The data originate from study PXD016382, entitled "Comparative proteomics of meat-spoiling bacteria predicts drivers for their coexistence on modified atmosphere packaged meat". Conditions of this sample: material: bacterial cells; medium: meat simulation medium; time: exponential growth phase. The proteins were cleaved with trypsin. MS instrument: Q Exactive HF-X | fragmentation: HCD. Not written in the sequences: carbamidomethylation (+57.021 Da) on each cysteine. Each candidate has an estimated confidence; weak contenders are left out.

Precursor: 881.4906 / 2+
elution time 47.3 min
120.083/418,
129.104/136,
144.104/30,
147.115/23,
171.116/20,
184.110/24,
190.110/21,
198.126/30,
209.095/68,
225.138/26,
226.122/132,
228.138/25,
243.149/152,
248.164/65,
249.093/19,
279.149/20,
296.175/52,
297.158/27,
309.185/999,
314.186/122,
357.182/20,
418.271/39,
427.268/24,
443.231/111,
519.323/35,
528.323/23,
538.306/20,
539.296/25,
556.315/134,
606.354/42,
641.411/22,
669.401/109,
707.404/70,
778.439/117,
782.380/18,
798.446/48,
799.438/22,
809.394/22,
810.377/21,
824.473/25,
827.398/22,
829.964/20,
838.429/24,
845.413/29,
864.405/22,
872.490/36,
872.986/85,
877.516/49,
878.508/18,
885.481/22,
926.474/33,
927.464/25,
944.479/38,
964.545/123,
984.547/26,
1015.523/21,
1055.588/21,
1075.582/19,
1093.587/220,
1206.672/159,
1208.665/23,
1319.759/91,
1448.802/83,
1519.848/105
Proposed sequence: NKAELIESVATSTGLTK
Conf.: very strong, 99%
Chemical formula: C75H132N20O28 | Precursor error: +8.3 ppm | Bond coverage: 15 of 16 | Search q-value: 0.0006 | Observed mass: 1760.967 Da
Fragment annotation:
- 129.104: y_1-H2O
- 147.115: y_1
- 171.116: internal VA
- 225.138: b_2-H2O
- 226.122: b_2-NH3
- 243.149: b_2
- 248.164: y_2
- 296.175: b_3-H2O
- 297.158: b_3-NH3
- 314.186: b_3
- 418.271: y_4
- 443.231: b_4
- 519.323: y_5
- 528.323: a_5
- 538.306: b_5-H2O
- 556.315: b_5
- 606.354: y_6
- 641.411: a_6
- 669.401: b_6
- 707.404: y_7
- 778.439: y_8
- 798.446: b_7
- 799.438: b_16-H2O²⁺
- 824.473: y_16²⁺
- 872.490: precursor-H2O²⁺
- 872.986: precursor-NH3²⁺
- 877.516: y_9
- 885.481: b_8
- 964.545: y_10
- 984.547: b_9
- 1055.588: b_10
- 1075.582: y_11-H2O
- 1093.587: y_11
- 1206.672: y_12
- 1319.759: y_13
- 1448.802: y_14
- 1519.848: y_15